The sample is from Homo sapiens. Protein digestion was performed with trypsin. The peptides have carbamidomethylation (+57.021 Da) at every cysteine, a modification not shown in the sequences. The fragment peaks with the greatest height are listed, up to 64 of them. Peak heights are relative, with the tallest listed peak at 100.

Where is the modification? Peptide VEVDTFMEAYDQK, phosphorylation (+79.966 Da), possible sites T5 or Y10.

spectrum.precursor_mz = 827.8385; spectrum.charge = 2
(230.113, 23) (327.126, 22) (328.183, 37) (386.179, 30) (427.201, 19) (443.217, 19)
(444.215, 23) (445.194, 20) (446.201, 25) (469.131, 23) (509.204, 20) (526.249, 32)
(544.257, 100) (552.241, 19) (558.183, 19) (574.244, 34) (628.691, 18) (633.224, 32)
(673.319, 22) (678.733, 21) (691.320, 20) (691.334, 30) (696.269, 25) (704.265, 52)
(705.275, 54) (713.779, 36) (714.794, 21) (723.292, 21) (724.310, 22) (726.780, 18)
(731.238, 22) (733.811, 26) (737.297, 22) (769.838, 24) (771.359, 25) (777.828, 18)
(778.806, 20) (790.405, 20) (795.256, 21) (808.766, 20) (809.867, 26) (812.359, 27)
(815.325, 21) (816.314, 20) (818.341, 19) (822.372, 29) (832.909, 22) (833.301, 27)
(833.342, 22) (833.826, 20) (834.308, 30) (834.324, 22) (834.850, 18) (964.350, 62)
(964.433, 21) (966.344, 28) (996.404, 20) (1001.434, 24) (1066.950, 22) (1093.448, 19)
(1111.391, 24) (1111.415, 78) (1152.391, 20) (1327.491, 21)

Localized to Y10: VEVDTFMEAY(ph)DQK. The modification must be on Y10, not on T5, to fit b5 at 544.257, y7 at 964.350 and y8 at 1111.415.

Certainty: 99%
Peak labels: 544.257 = b5, 1111.415 = y8, 964.350 = y7, 705.275 = y11-NH3++, 704.265 = y5, 328.183 = b3, 713.779 = y11++, 526.249 = b5-H2O, 633.224 = y4, 691.334 = b6, 822.372 = b7, 833.301 = y6, 673.319 = b6-H2O, 1327.491 = y10, 445.194 = int EVDT, 509.204 = int TFME, 443.217 = b4